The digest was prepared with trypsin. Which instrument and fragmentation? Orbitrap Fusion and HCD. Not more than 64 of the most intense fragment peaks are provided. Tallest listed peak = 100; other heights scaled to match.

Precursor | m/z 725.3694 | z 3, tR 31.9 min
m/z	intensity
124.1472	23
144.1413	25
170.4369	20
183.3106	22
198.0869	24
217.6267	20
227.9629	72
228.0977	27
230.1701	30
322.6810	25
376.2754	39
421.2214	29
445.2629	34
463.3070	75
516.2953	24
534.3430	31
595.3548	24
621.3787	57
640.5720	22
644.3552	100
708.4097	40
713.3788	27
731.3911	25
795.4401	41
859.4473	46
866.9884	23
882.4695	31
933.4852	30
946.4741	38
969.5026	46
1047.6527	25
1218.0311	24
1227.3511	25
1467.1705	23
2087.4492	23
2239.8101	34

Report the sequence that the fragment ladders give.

With m/z 725.3694 and charge 3+, the precursor has a neutral mass of 2173.086 Da.

Take water plus a proton (19.018) as the start and read the y series from the C-terminus:
y1 376.2754: +357.2576 = K(+229.16)
y2 463.3070: +87.0316 = S
y3 534.3430: +71.0360 = A
y4 621.3787: +87.0357 = S
y5 708.4097: +87.0310 = S
y6 795.4401: +87.0304 = S
y7 882.4695: +87.0294 = S
y8 969.5026: +87.0331 = S
From: last y ion; to: whole peptide (MH+); difference: 1204.59 = a stretch of undetermined residues

Starting from a proton (1.007), the b series reads from the N-terminus:
b2 445.2629: +444.2556 = possibly N + T, or Q + S, after taking off the terminal +229.16 (order not shown)
b3 516.2953: +71.0324 = A
b4 644.3552: +128.0599 = Q
b5 731.3911: +87.0359 = S
b6 859.4473: +128.0562 = Q
b7 946.4741: +87.0268 = S

From b 946.4741, y 969.5026 and the neutral mass: 259.12 = a stretch of undetermined residues

Reading, N- to C-terminus: (444.2556 Da)AQSQS(259.12 Da)SSSSSASK[TMT6plex] (unresolved stretches are given as masses).

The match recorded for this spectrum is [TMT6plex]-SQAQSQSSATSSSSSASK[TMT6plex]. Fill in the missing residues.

[TMT6plex]-SQ accounts for the 444.2556 gap (calc. 444.254).
SAT accounts for the 259.12 gap (calc. 259.117).
Calculated mass 2173.086 Da; observed 2173.086 Da.

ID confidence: 99%
Peak assignments:
ion	m/z
b4	644.3552
y2	463.3070
y4	621.3787
b6	859.4473
y8	969.5026
y6	795.4401
y5	708.4097
y1	376.2754
b7	946.4741
b2	445.2629
y7	882.4695
y3	534.3430
intact tag	230.1701
b5-H2O	713.3788
b5	731.3911
b3	516.2953